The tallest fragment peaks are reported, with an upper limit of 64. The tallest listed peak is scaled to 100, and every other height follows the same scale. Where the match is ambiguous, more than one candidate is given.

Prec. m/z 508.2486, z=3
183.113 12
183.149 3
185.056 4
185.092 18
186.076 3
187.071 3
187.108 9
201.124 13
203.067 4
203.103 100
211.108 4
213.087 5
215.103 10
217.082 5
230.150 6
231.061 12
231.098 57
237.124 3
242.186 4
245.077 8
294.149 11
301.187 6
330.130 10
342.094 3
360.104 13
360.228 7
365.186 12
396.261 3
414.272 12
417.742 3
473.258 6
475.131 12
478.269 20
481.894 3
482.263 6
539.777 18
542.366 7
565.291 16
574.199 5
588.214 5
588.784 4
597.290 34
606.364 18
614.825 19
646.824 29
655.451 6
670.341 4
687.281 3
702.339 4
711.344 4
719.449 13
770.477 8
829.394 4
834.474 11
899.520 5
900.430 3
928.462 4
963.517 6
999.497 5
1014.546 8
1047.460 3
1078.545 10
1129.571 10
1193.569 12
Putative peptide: TEVDDEDLKLAM[Oxidation]K (near certain)
Chemical formula: C63H107N15O26S; Backbone bonds with an ion: 11 of 12; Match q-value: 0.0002; Protein: Magnesium-chelatase 67 kDa subunit (bchD, Q93SW0); Position in protein: 253-265; Residues the ladder does not order: M12-K13
Ions assigned:
internal-VD-CO 187.108
internal-DD-CO 203.067
a2 203.103
b2-H2O 213.087
internal-VD 215.103
internal-DE-CO 217.082
y2-CH4SO 230.150
internal-DD 231.061
b2 231.098
internal-LK 242.186
internal-DE 245.077
y2 294.149
y3-CH4SO 301.187
internal-VDD 330.130
internal-DDE-H2O 342.094
internal-DDE 360.104
y6²⁺ 360.228
y3 365.186
y4-CH4SO 414.272
y7²⁺ 417.742
y8-H2O²⁺ 473.258
internal-DDED 475.131
y4 478.269
y8²⁺ 482.263
y9²⁺ 539.777
y5-CH4SO 542.366
y10-CH4SO²⁺ 565.291
y10²⁺ 597.290
y5 606.364
y11-CH4SO²⁺ 614.825
y11²⁺ 646.824
y6-CH4SO 655.451
y12-H2O²⁺ 702.339
y12²⁺ 711.344
y6 719.449
y7-CH4SO 770.477
y7 834.474
y8-CH4SO 899.520
y8 963.517
y9-CH4SO 1014.546
y9 1078.545
y10-CH4SO 1129.571
y10 1193.569

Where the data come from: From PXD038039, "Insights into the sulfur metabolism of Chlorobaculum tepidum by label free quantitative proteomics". The sample is from Chlorobaculum tepidum TLS. Recorded for this sample: material: extracellular sulfur globules; time: 20 hours post incubation. enzyme=trypsin. The experiment used HCD for fragmentation.